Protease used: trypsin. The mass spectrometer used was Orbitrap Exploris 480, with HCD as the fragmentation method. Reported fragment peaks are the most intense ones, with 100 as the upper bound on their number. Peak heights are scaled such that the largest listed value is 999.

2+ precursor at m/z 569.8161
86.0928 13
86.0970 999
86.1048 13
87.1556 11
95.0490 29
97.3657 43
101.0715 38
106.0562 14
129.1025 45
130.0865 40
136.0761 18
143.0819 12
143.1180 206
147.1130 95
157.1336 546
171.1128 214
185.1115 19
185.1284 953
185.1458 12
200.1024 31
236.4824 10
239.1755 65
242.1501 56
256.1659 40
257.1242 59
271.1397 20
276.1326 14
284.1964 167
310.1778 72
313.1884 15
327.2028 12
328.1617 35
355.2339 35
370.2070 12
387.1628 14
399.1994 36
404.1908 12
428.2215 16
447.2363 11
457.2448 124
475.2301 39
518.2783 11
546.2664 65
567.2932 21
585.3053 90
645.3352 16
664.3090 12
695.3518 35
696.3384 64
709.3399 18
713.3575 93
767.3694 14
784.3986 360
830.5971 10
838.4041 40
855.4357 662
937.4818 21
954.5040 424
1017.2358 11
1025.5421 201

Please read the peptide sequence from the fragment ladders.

Precursor record: m/z 569.8161 | charge 2+ | neutral mass 1137.618 Da.

From the C-terminus, the y series, with water plus one proton (19.018) as its origin:
y1 147.1130: +128.0952 = K
y2 310.1778: +163.0648 = Y
y3 457.2448: +147.0670 = F
y4 585.3053: +128.0605 = Q
y5 713.3575: +128.0522 = Q
y6 784.3986: +71.0411 = A
y7 855.4357: +71.0371 = A
y8 954.5040: +99.0683 = V
y9 1025.5421: +71.0381 = A
Remainder from the last y ion to MH+: 113.08 = L/I

Reading from the N-terminal end, the b series starts at a proton (1.007):
b2 185.1284: +184.1211 = perhaps A + L/I (order unknown)
b3 284.1964: +99.0680 = V
b4 355.2339: +71.0375 = A

We match the spectrum to IAVAAQQFYK, calculated mass 1137.618 Da. The steps do not tell L from I, so the letters chosen there are not shown by the ladders.

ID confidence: very strong
Assigned peaks: {"immonium L/I": 86.0970, "b2": 185.1284, "y7": 855.4357, "a2": 157.1336, "y8": 954.5040, "y6": 784.3986, "internal AV": 171.1128, "internal AV-CO": 143.1180, "y9": 1025.5421, "b3": 284.1964, "y3": 457.2448, "y1": 147.1130, "y5": 713.3575, "y4": 585.3053, "y2": 310.1778, "y5-NH3": 696.3384, "internal QQ": 257.1242, "internal AVA": 242.1501, "y1-H2O": 129.1025, "y1-NH3": 130.0865, "y7-NH3": 838.4041, "internal AQQF": 475.2301, "immonium Q": 101.0715, "internal AAQQ": 399.1994, "b4": 355.2339, "internal AQQ": 328.1617, "internal AQ": 200.1024, "y4-H2O": 567.2932, "y8-NH3": 937.4818, "internal AAQ": 271.1397, "immonium Y": 136.0761, "y7++": 428.2215, "internal AVAA": 313.1884, "y6-NH3": 767.3694, "internal QF": 276.1326, "internal VAAQ": 370.2070, "internal AA": 143.0819, "internal QQF": 404.1908}